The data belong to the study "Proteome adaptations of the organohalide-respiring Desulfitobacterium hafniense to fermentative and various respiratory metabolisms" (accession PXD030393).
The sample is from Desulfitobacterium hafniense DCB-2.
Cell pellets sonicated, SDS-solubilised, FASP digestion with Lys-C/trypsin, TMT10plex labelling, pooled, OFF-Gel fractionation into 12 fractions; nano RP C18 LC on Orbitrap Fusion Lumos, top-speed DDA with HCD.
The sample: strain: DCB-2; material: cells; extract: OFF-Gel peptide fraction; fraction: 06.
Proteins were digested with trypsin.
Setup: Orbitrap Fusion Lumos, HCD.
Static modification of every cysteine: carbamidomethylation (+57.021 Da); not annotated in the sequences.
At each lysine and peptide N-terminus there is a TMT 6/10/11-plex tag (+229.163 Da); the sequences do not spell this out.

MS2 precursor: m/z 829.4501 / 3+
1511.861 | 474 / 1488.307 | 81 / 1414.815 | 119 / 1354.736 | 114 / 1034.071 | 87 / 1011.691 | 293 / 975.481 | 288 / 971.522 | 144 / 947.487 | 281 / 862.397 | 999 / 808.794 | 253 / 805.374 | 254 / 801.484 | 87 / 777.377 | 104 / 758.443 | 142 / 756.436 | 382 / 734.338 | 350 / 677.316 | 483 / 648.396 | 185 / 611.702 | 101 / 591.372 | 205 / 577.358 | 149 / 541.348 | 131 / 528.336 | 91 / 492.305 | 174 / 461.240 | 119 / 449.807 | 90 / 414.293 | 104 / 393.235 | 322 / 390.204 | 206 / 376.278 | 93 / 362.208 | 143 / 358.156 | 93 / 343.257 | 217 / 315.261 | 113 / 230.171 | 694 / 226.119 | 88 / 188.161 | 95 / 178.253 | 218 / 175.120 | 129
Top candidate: CATDGAGIPGACDIKPIGVR
Posterior probability: 99%
Mods: only the fixed ones | Elemental formula: C100[13C]8H182N28[15N]2O32S2 | Calculated monoisotopic mass: 2485.3187 Da | Error: +3.9 ppm | Intensity explained: 65% | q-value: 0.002 | Species: Desulfitobacterium hafniense | Measured neutral mass: 2485.328 Da | Residues whose order the peaks leave open: T3-D4, G10-D13, P16-V19
Assignments:
1511.861 | 474 "y12" / 1488.307 | 81 "?" / 1414.815 | 119 "y11" / 1354.736 | 114 "?" / 1034.071 | 87 "?" / 1011.691 | 293 "y7" / 975.481 | 288 "b8" / 971.522 | 144 "?" / 947.487 | 281 "a8" / 862.397 | 999 "b7" / 808.794 | 253 "?" / 805.374 | 254 "b6" / 801.484 | 87 "?" / 777.377 | 104 "a6" / 758.443 | 142 "?" / 756.436 | 382 "y12++" / 734.338 | 350 "b5" / 677.316 | 483 "b4" / 648.396 | 185 "?" / 611.702 | 101 "?" / 591.372 | 205 "?" / 577.358 | 149 "?" / 541.348 | 131 "y5" / 528.336 | 91 "?" / 492.305 | 174 "?" / 461.240 | 119 "b2" / 449.807 | 90 "y6++" / 414.293 | 104 "?" / 393.235 | 322 "?" / 390.204 | 206 "b1" / 376.278 | 93 "?" / 362.208 | 143 "a1" / 358.156 | 93 "?" / 343.257 | 217 "?" / 315.261 | 113 "?" / 230.171 | 694 "whole tag" / 226.119 | 88 "internal PGA" / 188.161 | 95 "?" / 178.253 | 218 "?" / 175.120 | 129 "y1"